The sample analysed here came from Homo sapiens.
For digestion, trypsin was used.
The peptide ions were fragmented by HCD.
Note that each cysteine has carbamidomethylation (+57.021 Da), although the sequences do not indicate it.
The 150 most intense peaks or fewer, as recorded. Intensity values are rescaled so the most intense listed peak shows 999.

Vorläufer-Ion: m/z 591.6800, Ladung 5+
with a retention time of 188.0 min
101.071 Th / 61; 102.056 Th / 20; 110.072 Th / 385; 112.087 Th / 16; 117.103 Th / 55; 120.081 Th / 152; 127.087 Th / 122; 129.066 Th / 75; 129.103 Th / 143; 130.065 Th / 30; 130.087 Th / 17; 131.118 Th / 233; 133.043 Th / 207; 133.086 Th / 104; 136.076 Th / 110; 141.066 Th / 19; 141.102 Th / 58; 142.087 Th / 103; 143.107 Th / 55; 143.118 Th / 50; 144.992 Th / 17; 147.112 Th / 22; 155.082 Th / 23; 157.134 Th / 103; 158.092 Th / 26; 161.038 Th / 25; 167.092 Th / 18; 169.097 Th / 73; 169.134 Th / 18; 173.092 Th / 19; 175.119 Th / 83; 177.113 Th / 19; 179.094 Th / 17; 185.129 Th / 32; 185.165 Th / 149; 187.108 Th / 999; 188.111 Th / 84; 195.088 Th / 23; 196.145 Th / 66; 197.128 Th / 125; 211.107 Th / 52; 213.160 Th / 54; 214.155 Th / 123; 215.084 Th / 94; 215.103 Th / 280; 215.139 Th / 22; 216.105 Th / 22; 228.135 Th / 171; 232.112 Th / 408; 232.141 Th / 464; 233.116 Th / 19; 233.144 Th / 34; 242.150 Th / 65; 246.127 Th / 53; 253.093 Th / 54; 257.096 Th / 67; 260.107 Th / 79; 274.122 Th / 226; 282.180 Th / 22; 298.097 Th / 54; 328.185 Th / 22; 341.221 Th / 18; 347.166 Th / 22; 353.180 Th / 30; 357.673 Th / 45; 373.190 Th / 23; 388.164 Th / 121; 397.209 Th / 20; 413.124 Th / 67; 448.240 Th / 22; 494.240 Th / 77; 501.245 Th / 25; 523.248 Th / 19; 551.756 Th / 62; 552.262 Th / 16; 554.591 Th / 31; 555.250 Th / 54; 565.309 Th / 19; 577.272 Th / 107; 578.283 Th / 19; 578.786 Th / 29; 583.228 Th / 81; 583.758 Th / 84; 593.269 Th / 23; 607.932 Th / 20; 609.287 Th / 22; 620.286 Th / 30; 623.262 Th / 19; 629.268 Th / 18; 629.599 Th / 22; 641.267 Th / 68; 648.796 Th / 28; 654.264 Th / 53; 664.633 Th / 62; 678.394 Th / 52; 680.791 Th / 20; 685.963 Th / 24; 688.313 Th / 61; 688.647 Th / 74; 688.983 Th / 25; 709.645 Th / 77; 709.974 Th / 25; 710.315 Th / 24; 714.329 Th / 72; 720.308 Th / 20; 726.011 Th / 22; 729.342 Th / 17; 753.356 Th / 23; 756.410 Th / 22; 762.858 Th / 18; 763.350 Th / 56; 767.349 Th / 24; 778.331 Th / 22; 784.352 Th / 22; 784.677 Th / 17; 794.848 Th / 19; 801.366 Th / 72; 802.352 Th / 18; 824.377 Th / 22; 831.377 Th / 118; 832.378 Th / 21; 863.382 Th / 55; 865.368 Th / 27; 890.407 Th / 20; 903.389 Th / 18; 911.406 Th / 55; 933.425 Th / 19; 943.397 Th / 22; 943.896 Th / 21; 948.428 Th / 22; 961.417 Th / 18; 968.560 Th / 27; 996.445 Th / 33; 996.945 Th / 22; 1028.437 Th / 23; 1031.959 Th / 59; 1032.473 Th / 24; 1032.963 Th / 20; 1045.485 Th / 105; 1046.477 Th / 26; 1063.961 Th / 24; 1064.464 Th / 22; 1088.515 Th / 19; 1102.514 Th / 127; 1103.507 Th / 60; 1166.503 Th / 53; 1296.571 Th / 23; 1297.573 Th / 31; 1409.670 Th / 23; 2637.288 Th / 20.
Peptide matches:
  DVLCVQIAGLCHDLGHGPFSHM(+15.99)FDGR: 90%
Modifications: oxidation on M22 | Calculated mass: 2953.3422 Da | Bonds covered: 17 of 25 | Protein match: Deoxynucleoside triphosphate triphosphohydrolase SAMHD1 (SAMHD1, Q9Y3Z3) | Position in protein: 195-220
Peak identities: 175.119 is y1 +R; 232.141 is y2 +G; 347.166 is y3 +D; 494.240 is y4 +F; 641.267 is y5 +M(+15.99); 778.331 is y6 +H; 865.368 is y7 +S; 555.250 is y9 2+ +PF; 1166.503 is y10 +G; 583.758 is y10 2+; 680.791 is y12 2+ +GH; 794.848 is y14 2+ +DL; 863.382 is y15 2+ +H; 943.397 is y16 2+ +C; 629.268 is y16 3+; 1028.437 is y18 2+ +GL; 685.963 is y18 3+; 1063.961 is y19 2+ +A; 709.645 is y19 3+; 215.103 is b2 +DV; 328.185 is b3 +L; 1045.485 is b19 2+; 158.092 is y1-NH3; 577.272 is y5-CH4SO; 623.262 is y5-H2O; 714.329 is y6-CH4SO; 801.366 is y7-CH4SO; 948.428 is y8-CH4SO; 523.248 is y9-CH4SO 2+; 1102.514 is y10-CH4SO; 551.756 is y10-CH4SO 2+; 648.796 is y12-CH4SO 2+; 1409.670 is y13-CH4SO; 762.858 is y14-CH4SO 2+; 831.377 is y15-CH4SO 2+; 996.445 is y18-CH4SO 2+; 187.108 is a2; 242.150 is IAG internal; 341.221 is VQI internal; 373.190 is VLC internal; 388.164 is CVQ internal; 413.124 is CHD internal; 101.071 is imm Q; 110.072 is imm H; 112.087 is imm R-NH3; 120.081 is imm F; 133.043 is imm C(cam); 188.111 is a2 isotope; 216.105 is b2 isotope; 233.144 is y2 isotope; 552.262 is y10-CH4SO 2+ isotope; 629.599 is y16 3+ isotope; 709.974 is y19 3+ isotope; 943.896 is y16 2+ isotope; 996.945 is y18-CH4SO 2+ isotope; 1064.464 is y19 2+ isotope